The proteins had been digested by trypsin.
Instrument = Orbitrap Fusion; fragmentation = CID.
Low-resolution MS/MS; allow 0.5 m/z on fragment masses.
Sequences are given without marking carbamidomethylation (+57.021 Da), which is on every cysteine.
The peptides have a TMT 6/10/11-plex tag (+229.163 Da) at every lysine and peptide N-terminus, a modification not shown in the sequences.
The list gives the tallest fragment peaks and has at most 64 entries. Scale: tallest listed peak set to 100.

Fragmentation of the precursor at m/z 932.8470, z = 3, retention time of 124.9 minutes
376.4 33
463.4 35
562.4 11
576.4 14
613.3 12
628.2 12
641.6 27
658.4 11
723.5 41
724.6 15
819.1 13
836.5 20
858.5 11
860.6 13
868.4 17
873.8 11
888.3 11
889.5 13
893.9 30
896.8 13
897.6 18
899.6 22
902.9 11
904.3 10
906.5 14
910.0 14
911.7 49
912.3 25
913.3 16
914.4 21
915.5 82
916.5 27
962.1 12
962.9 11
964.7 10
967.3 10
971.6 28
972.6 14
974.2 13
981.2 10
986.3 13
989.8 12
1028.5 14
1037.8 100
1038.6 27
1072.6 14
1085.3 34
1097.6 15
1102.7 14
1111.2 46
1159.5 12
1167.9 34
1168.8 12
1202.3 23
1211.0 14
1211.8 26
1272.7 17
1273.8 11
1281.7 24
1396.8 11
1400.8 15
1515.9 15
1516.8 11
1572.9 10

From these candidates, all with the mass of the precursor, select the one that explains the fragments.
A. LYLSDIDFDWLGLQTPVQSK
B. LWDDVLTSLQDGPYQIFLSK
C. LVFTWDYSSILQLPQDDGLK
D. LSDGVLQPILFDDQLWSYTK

Answer: B
Looking at matched b and y ions, we get 3 for A, 20 for B, 2 for C and 3 for D.

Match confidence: near certain
Assigned peaks:
  1037.8 b16^2
  1111.2 b17^2
  723.5 y4
  463.4 y2
  1167.9 b18^2
  376.4 y1
  971.6 b6
  641.6 y9^2
  1281.7 y9
  1202.3 b19-H2O^2
  836.5 y5
  1272.7 b9
  1400.8 b10
  724.6 y4 M+1
  1515.9 b11
  576.4 y3
  1028.5 b16-H2O^2
  972.6 b6 M+1
  1072.6 b7
  1211.0 b19^2
  1159.5 b8
  1396.8 y10
  1516.8 b11 M+1
  858.5 b5
  1273.8 b9 M+1
  1572.9 b12
  964.7 y6
  981.2 b15^2